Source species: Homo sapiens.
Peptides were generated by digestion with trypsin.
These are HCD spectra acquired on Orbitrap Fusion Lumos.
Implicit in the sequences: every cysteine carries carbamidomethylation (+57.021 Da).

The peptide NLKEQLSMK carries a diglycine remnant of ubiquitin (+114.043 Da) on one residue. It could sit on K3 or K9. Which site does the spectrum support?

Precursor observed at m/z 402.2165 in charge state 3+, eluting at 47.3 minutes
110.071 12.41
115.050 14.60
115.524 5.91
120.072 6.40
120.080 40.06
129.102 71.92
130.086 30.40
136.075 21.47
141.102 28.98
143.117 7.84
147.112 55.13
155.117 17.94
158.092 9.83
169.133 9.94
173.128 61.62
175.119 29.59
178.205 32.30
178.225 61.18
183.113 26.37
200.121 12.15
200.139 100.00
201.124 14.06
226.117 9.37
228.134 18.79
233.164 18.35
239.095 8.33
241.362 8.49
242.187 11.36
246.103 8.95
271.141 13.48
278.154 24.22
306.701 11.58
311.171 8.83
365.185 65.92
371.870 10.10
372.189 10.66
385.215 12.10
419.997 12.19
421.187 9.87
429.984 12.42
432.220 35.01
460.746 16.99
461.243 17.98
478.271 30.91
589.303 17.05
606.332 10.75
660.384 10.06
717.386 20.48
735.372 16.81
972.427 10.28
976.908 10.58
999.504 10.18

Fits K3, not K9: y1 at 147.112, y3 at 365.185 and y4 at 478.271. The modification lies on K3, hence NLK[+114.0429]EQLSMK.

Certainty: very high
Fragment matches: 147.112 [y1] | 278.154 [y2] | 365.185 [y3] | 478.271 [y4] | 606.332 [y5] | 735.372 [y6] | 228.134 [b2] | 129.102 [y1-H2O] | 130.086 [y1-NH3] | 461.243 [y4-NH3] | 589.303 [y5-NH3] | 200.139 [a2]